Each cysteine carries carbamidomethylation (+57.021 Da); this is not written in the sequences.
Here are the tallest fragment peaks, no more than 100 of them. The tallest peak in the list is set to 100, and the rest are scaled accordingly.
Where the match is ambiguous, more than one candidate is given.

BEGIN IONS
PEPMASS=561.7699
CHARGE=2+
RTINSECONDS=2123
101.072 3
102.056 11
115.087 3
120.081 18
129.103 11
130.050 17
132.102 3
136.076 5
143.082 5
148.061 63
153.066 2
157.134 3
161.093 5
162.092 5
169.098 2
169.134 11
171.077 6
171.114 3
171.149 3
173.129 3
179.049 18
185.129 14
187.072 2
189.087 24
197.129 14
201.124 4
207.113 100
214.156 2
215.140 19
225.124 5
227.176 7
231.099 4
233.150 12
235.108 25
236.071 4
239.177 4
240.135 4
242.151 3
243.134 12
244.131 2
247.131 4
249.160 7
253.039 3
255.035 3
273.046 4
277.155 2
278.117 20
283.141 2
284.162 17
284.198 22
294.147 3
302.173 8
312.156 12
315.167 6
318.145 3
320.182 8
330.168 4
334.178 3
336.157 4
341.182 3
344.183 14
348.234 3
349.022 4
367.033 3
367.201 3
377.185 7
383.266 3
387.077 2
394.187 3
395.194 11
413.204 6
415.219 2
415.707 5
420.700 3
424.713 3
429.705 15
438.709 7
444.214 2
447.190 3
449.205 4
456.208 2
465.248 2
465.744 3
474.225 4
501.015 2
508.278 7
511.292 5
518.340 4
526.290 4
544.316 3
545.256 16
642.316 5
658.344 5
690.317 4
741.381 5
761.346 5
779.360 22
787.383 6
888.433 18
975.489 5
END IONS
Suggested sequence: SFTEKDAPVE [99%]
PTMs: none
Calculated monoisotopic mass: 1121.5241 Da
Error: +1.0 ppm
Backbone bonds with an ion: 7 of 9
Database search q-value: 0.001
Peak identities:
immonium E	102.056
immonium F	120.081
y1-18	130.050
y1	148.061
int(AP)	169.098
int(PV-28)	169.134
int(DA)	187.072
int(PV)	197.129
a2	207.113
int(TE)	231.099
b2	235.108
int(KD)	244.131
y2	247.131
int(KDA)	315.167
b3-18	318.145
b3	336.157
y3	344.183
y4	415.219
b8-18^2	429.705
b8^2	438.709
b4-18	447.190
y6	658.344
b6-18	690.317
b7-18	761.346
b7	779.360
y7	787.383
y8	888.433
b9	975.489

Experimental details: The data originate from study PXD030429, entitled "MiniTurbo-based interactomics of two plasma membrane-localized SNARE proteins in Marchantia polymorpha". The sample analysed here came from Marchantia polymorpha. Protease used: trypsin. Fragment spectra were generated by HCD and measured on Q Exactive.